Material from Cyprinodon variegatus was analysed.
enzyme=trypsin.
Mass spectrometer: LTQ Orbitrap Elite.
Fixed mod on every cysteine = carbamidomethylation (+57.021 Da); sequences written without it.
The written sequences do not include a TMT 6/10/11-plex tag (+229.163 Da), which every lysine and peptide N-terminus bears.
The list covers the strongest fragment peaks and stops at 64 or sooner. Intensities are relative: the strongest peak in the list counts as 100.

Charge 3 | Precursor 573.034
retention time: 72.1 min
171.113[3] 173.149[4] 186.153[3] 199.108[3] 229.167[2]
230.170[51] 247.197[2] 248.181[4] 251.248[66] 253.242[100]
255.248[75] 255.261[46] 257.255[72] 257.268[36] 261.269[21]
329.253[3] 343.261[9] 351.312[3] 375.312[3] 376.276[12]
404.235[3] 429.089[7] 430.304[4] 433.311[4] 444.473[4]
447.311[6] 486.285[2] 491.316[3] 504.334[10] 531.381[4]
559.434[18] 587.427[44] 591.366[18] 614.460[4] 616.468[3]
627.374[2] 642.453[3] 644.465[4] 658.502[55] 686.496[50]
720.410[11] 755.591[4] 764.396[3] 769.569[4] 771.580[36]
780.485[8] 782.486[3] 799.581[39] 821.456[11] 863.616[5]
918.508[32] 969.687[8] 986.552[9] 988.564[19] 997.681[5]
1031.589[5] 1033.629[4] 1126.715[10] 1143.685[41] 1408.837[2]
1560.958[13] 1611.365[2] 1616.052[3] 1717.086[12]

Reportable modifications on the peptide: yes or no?
No modification to report.

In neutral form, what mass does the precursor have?
Computed: 1716.080 Da. Method: (m/z − 1.00728) × 3.

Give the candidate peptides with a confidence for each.
KVIPTESGAK
Confidence: 99%

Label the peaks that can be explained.
230.170: intact tag
376.276: y1
447.311: y2
504.334: y3
559.434: a1
587.427: b1
591.366: y4
627.374: b8-NH3^2+
658.502: a2
686.496: b2
720.410: y5
771.580: a3
799.581: b3
821.456: y6
918.508: y7
969.687: a5
997.681: b5
1031.589: y8
1126.715: b6
1717.086: prec

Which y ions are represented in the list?
y1, y2, y3, y4, y5, y6, y7 and y8.

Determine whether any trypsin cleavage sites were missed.
Cleavage did not occur after K1; the total is 1.

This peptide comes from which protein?
BAAT/Acyl-CoA thioester hydrolase C-terminal domain-containing protein (A0A3Q2E0I6), residues 167 to 176.